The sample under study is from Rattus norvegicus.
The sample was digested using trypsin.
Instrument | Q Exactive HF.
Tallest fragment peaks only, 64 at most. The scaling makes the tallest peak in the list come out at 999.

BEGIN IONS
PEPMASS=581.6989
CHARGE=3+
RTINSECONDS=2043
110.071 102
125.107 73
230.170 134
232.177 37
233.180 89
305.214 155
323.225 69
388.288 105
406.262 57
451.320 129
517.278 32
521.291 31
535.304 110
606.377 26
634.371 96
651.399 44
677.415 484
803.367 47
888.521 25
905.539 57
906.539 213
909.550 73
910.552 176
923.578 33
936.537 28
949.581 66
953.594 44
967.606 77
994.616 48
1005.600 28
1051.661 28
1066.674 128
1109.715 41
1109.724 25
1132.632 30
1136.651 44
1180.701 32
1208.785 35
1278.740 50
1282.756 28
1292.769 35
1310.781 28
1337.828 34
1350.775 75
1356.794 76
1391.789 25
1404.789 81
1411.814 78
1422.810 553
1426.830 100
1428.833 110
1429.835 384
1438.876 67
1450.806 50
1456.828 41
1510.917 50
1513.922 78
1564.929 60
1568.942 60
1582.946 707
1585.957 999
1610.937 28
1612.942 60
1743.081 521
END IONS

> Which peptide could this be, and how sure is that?
[TMTpro]-TEVK[TMTpro]PEK[TMTpro], secure

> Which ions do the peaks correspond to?
mz,ion
305.214,whole tag
406.262,b1
451.320,y1
535.304,b2
606.377,a3
634.371,b3
677.415,y3
1066.674,b4
1109.715,y4
1208.785,y5
1292.769,b6
1337.828,y6
1743.081,precursor

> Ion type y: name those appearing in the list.
y1, y3, y4, y5 and y6.